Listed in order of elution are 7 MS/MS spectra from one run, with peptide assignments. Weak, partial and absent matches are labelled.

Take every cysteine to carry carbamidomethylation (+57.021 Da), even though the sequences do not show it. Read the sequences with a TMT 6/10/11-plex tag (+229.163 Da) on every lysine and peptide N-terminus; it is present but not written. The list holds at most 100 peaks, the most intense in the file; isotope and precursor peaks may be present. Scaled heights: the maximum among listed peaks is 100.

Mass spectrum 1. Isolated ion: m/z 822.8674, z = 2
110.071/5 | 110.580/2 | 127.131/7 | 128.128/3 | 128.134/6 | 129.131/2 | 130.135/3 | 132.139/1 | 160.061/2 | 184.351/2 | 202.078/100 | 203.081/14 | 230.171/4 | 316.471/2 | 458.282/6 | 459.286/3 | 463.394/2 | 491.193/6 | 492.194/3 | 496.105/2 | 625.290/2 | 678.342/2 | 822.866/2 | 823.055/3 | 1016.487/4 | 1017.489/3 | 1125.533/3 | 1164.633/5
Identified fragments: no assignments
Proposed sequence: unidentified
Precursor neutral mass: 1643.720 Da

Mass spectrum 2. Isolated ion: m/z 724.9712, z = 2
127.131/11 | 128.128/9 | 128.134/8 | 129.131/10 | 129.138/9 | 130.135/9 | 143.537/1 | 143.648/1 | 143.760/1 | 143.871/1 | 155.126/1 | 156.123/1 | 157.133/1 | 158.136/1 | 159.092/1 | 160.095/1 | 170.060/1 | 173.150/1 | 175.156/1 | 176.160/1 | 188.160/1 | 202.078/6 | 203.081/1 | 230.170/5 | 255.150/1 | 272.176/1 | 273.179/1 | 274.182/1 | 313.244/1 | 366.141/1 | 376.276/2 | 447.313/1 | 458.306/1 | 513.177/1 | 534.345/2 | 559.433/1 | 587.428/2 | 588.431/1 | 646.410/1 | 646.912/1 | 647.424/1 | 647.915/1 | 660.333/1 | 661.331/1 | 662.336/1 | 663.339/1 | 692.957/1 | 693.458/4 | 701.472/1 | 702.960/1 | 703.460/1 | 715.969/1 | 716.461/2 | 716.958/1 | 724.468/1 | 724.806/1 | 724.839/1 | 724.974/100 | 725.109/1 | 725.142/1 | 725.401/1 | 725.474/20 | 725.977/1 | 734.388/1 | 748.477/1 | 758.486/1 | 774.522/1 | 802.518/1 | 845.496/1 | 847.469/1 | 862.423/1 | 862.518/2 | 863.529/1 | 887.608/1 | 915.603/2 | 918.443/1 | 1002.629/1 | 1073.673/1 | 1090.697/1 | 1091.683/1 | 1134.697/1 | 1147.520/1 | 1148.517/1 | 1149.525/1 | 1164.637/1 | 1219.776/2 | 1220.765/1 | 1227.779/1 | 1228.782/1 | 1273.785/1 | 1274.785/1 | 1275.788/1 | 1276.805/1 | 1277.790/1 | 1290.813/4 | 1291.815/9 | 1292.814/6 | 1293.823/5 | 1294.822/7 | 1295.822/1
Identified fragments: {"127.131": "reporter", "128.128": "reporter", "128.134": "reporter", "129.131": "reporter", "129.138": "reporter", "130.135": "reporter", "230.170": "cleaved tag", "376.276": "y_1", "447.313": "y_2", "458.306": "b_4++", "534.345": "y_3", "559.433": "a_1", "587.428": "b_1", "588.431": "b_1 M+1", "647.424": "y_4", "701.472": "b_2", "715.969": "prec-H2O++", "716.461": "prec-NH3++", "716.958": "prec-NH3++ M+1", "724.974": "prec++", "748.477": "y_5", "774.522": "a_3", "802.518": "b_3", "845.496": "y_6-NH3", "862.518": "y_6", "863.529": "y_6 M+1", "887.608": "a_4", "915.603": "b_4", "1002.629": "b_5", "1073.673": "b_6"}
Proposed sequence: KNTISAK
Estimated confidence: 90%
Other candidates: n/a
Matched intensity: 67%; Precursor neutral mass: 1447.928 Da

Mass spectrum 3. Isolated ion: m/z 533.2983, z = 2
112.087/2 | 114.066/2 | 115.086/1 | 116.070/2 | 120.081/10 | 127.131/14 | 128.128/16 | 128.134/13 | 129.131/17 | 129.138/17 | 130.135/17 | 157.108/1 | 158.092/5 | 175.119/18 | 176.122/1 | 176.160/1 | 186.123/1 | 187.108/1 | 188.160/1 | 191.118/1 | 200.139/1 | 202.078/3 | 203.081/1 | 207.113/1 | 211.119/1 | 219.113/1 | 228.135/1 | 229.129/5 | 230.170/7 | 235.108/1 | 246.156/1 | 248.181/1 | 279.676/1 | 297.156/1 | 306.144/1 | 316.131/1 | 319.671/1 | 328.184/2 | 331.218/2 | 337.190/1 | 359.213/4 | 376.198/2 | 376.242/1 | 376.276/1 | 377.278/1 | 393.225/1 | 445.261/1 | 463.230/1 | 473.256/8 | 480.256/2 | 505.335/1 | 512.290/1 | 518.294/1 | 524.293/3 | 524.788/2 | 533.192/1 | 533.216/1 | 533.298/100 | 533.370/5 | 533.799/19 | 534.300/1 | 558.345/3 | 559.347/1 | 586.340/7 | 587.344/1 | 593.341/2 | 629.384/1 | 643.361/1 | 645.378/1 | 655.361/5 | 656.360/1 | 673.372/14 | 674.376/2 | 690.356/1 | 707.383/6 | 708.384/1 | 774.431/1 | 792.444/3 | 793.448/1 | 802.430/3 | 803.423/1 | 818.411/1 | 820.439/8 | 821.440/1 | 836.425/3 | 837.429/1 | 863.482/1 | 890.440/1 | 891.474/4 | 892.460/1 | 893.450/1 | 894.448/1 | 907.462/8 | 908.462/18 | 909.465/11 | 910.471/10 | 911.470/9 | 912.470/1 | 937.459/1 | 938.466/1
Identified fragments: {"112.087": "immonium R-NH3", "120.081": "immonium F", "127.131": "reporter", "128.128": "reporter", "128.134": "reporter", "129.131": "reporter", "129.138": "reporter", "130.135": "reporter", "157.108": "y_1-H2O", "158.092": "y_1-NH3", "175.119": "y_1", "176.122": "y_1 M+1", "191.118": "internal FA-CO", "200.139": "internal NI-CO", "207.113": "internal SF-CO", "219.113": "internal FA", "228.135": "internal NI", "229.129": "y_2-NH3", "230.170": "cleaved tag", "235.108": "internal SF", "246.156": "y_2", "306.144": "internal SFA", "331.218": "a_1", "359.213": "b_1", "376.198": "y_3-NH3", "393.225": "y_3", "445.261": "a_2", "463.230": "y_4-NH3", "473.256": "b_2", "480.256": "y_4", "524.293": "prec-H2O++", "524.788": "prec-NH3++", "533.298": "prec++", "533.799": "prec++ M+1", "534.300": "prec++ M+2", "558.345": "a_3", "559.347": "a_3 M+1", "586.340": "b_3", "587.344": "b_3 M+1", "593.341": "y_5", "645.378": "a_4", "655.361": "b_4-H2O", "656.360": "b_4-H2O M+1", "673.372": "b_4", "674.376": "b_4 M+1", "690.356": "y_6-NH3", "707.383": "y_6", "708.384": "y_6 M+1", "792.444": "a_5", "793.448": "a_5 M+1", "802.430": "b_5-H2O", "820.439": "b_5", "821.440": "b_5 M+1", "863.482": "a_6", "891.474": "b_6"}
Proposed sequence: ENISFAR
Estimated confidence: 90%
Other candidates: n/a
Matched intensity: 79%; Precursor neutral mass: 1064.582 Da

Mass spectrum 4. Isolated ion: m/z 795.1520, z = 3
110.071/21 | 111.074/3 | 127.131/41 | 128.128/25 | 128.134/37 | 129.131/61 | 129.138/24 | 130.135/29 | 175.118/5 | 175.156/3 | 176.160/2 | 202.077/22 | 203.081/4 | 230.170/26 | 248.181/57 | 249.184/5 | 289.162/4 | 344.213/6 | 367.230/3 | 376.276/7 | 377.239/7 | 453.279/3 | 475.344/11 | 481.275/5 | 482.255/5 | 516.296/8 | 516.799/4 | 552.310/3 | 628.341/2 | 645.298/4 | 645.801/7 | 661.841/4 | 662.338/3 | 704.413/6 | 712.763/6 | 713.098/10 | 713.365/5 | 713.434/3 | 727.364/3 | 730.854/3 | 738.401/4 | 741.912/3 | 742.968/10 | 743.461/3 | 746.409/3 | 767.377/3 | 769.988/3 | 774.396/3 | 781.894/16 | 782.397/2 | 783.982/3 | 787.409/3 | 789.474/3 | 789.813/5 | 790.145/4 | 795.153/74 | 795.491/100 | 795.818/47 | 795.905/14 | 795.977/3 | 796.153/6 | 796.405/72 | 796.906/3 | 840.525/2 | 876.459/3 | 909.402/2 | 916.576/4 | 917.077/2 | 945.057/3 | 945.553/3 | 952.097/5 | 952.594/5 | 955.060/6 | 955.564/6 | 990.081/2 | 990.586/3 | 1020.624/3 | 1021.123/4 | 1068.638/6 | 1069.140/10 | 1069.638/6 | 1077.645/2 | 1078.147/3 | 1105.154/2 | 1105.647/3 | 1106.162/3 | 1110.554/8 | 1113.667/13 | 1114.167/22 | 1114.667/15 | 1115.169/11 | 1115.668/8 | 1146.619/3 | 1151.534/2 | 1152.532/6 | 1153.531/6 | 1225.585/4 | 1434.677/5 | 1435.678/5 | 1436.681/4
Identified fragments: no assignments
Proposed sequence: no peptide assigned
Precursor neutral mass: 2382.434 Da

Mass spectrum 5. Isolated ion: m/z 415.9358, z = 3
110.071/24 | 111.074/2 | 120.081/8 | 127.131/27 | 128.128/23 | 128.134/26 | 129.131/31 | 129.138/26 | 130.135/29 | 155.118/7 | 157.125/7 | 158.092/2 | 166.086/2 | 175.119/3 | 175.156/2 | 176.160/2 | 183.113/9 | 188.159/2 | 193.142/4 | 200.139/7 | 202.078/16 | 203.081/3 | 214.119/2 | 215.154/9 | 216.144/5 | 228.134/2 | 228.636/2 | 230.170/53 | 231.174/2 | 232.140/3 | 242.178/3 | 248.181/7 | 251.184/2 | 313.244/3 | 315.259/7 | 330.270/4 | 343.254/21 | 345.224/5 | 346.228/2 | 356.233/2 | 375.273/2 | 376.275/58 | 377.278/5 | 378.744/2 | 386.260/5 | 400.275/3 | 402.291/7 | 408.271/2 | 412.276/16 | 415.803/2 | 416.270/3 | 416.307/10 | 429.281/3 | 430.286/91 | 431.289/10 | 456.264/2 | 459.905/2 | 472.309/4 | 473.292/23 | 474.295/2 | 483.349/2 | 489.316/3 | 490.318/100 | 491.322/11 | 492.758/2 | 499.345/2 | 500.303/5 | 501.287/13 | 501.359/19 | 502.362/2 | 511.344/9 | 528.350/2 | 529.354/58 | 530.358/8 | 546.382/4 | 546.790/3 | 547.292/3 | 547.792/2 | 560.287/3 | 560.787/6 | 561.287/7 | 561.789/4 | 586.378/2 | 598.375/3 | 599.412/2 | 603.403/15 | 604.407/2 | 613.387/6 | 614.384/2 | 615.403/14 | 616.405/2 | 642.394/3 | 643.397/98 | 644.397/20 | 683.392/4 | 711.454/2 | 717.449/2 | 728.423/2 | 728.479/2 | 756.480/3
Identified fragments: {"127.131": "reporter", "128.128": "reporter", "128.134": "reporter", "129.131": "reporter", "129.138": "reporter", "130.135": "reporter", "200.139": "internal NI-CO", "214.119": "internal VN", "228.134": "internal NI", "230.170": "cleaved tag", "231.174": "cleaved tag M+1", "315.259": "a_1", "343.254": "b_1", "376.275": "y_1", "377.278": "y_1 M+1", "402.291": "a_2", "412.276": "b_2-H2O", "430.286": "b_2", "431.289": "b_2 M+1", "472.309": "y_2-H2O", "473.292": "y_2-NH3", "474.295": "y_2-NH3 M+1", "490.318": "y_2", "491.322": "y_2 M+1", "501.359": "a_3", "502.362": "a_3 M+1", "511.344": "b_3-H2O", "529.354": "b_3", "530.358": "b_3 M+1", "586.378": "y_3-NH3", "603.403": "y_3", "604.407": "y_3 M+1", "615.403": "a_4", "616.405": "a_4 M+1", "643.397": "b_4", "644.397": "b_4 M+1", "717.449": "y_4", "756.480": "b_5"}
Proposed sequence: LSVNINK
Estimated confidence: 90%
Other candidates: n/a
Matched intensity: 76%; Precursor neutral mass: 1244.786 Da

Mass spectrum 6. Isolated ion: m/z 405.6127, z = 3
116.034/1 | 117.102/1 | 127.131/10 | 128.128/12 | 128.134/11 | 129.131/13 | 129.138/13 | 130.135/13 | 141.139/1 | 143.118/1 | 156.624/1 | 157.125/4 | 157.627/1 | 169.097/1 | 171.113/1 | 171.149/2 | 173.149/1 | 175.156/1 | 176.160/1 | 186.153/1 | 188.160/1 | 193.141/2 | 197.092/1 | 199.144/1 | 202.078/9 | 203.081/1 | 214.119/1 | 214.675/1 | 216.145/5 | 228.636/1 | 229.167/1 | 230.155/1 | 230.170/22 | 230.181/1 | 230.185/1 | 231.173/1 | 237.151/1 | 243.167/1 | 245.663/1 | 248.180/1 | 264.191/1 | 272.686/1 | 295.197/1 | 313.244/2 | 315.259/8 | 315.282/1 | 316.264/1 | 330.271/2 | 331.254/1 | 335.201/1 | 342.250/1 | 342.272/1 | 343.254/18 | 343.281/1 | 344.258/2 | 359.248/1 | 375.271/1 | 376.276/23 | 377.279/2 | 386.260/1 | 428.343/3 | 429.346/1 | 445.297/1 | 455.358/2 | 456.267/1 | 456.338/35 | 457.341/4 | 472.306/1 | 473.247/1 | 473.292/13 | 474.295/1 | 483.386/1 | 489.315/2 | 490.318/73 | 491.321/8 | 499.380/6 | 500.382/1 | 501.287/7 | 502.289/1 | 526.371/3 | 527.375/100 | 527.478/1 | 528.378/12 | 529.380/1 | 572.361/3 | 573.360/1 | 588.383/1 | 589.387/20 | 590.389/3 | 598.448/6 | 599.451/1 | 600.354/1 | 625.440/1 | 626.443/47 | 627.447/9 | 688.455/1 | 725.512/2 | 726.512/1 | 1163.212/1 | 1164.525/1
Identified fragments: {"127.131": "reporter", "128.128": "reporter", "128.134": "reporter", "129.131": "reporter", "129.138": "reporter", "130.135": "reporter", "143.118": "internal AV-CO", "171.113": "internal AV", "171.149": "internal VV-CO", "199.144": "internal VV", "214.119": "internal VN", "230.155": "y_4+++", "230.170": "cleaved tag", "231.173": "cleaved tag M+1", "237.151": "y_2-NH3++", "245.663": "y_2++", "295.197": "y_3++", "315.259": "a_1", "316.264": "a_1 M+1", "343.254": "b_1", "344.258": "b_1 M+1", "359.248": "y_1-NH3", "376.276": "y_1", "377.279": "y_1 M+1", "428.343": "a_2", "429.346": "a_2 M+1", "456.338": "b_2", "457.341": "b_2 M+1", "472.306": "y_2-H2O", "473.292": "y_2-NH3", "474.295": "y_2-NH3 M+1", "490.318": "y_2", "491.321": "y_2 M+1", "499.380": "a_3", "500.382": "a_3 M+1", "527.375": "b_3", "528.378": "b_3 M+1", "529.380": "b_3 M+2", "572.361": "y_3-NH3", "573.360": "y_3-NH3 M+1", "589.387": "y_3", "590.389": "y_3 M+1", "598.448": "a_4", "599.451": "a_4 M+1", "626.443": "b_4", "627.447": "b_4 M+1", "688.455": "y_4", "725.512": "b_5", "726.512": "b_5 M+1"}
Proposed sequence: IIAVVNK
Estimated confidence: 95%
Other candidates: n/a
Matched intensity: 89%; Precursor neutral mass: 1213.816 Da

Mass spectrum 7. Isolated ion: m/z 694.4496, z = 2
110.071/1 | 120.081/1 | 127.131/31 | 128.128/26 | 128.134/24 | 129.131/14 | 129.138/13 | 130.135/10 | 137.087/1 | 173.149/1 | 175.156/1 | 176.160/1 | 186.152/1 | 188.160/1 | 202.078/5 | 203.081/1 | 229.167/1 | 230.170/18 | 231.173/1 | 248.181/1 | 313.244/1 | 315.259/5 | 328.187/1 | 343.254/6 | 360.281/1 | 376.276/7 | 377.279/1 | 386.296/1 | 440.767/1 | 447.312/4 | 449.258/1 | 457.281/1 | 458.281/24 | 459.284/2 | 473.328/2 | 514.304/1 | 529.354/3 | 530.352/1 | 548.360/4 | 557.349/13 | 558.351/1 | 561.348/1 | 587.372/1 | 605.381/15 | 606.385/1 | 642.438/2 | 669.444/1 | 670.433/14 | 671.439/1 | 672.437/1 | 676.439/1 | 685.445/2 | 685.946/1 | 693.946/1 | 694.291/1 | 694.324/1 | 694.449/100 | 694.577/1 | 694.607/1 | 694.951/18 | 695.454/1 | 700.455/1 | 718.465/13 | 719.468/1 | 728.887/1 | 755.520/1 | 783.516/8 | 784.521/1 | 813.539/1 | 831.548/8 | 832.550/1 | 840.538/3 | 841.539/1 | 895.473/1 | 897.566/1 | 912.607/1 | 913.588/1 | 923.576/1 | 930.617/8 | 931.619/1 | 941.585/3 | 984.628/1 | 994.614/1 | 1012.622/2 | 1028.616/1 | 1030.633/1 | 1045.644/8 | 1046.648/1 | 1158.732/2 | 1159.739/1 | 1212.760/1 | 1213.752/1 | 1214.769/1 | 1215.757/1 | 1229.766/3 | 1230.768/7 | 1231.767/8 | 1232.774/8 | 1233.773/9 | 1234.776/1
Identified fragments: {"127.131": "reporter", "128.128": "reporter", "128.134": "reporter", "129.131": "reporter", "129.138": "reporter", "130.135": "reporter", "230.170": "cleaved tag", "231.173": "cleaved tag M+1", "315.259": "a_1", "328.187": "internal DVI", "343.254": "b_1", "376.276": "y_1", "377.279": "y_1 M+1", "447.312": "y_2", "458.281": "b_2", "459.284": "b_2 M+1", "529.354": "a_3", "530.352": "y_3-H2O", "548.360": "y_3", "557.349": "b_3", "558.351": "b_3 M+1", "587.372": "y_4-H2O", "605.381": "y_4", "606.385": "y_4 M+1", "642.438": "a_4", "670.433": "b_4", "671.439": "b_4 M+1", "685.445": "prec-H2O++", "685.946": "prec-H2O++ M+1", "694.449": "prec++", "694.951": "prec++ M+1", "695.454": "prec++ M+2", "700.455": "y_5-H2O", "718.465": "y_5", "719.468": "y_5 M+1", "755.520": "a_5", "783.516": "b_5", "784.521": "b_5 M+1", "813.539": "y_6-H2O", "831.548": "y_6", "832.550": "y_6 M+1", "840.538": "b_6", "841.539": "b_6 M+1", "912.607": "y_7-H2O", "913.588": "y_7-NH3", "923.576": "b_7-H2O", "930.617": "y_7", "931.619": "y_7 M+1", "941.585": "b_7", "984.628": "a_8", "994.614": "b_8-H2O", "1012.622": "b_8", "1028.616": "y_8-NH3", "1045.644": "y_8", "1046.648": "y_8 M+1"}
Proposed sequence: IDVILGTAK
Estimated confidence: 99%
Other candidates: n/a
Matched intensity: 86%; Precursor neutral mass: 1386.885 Da

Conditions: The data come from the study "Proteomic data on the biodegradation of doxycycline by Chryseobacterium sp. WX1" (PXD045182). Sample organism: Chryseobacterium sp. P567. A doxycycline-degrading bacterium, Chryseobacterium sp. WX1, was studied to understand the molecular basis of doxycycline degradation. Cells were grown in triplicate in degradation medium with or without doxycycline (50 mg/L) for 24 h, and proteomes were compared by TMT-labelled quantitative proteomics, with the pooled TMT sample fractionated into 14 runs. Sample conditions: strain: WX1; material: cells; time: 24 h; medium: doxycycline degradation medium. Proteins were digested with trypsin. The measurements used Orbitrap Exploris 480 as the mass spectrometer and HCD for fragmentation.